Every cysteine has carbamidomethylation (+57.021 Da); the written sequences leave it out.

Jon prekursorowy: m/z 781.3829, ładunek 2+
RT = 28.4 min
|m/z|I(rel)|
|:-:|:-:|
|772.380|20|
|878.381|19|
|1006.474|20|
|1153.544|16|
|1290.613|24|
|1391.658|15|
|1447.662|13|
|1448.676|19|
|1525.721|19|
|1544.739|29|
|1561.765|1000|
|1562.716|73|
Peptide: IGTHFKDDGSEISR
Estimated confidence: 0.90
Modifications: none | Calculated monoisotopic mass: 1560.7532 Da | Mass error: -1.3 ppm | Share of listed intensity explained: 89% | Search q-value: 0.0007 | Source protein: Chaperone protein DnaK (dnaK, A0A3M7LBM4) | Residues: 73-86 | Observed mass: 1560.751 Da | Residues the ladder does not order: D7-R14
Peak annotations: 1561.77 p, 1290.61 y11, 1006.47 y9, 772.38 p-18^2+, 878.38 y8, 1448.68 y13, 1153.54 y10, 1391.66 y12

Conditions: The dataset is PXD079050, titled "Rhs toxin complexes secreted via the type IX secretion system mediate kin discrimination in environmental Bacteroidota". Species sampled: Chryseobacterium nematophagum. Recorded for this sample: material: culture supernatant (secreted proteins); genotype: wild type; time: overnight culture; extract: TCA precipitation. Enzyme used for proteolysis: trypsin. The experiment used timsTOF HT as its mass spectrometer.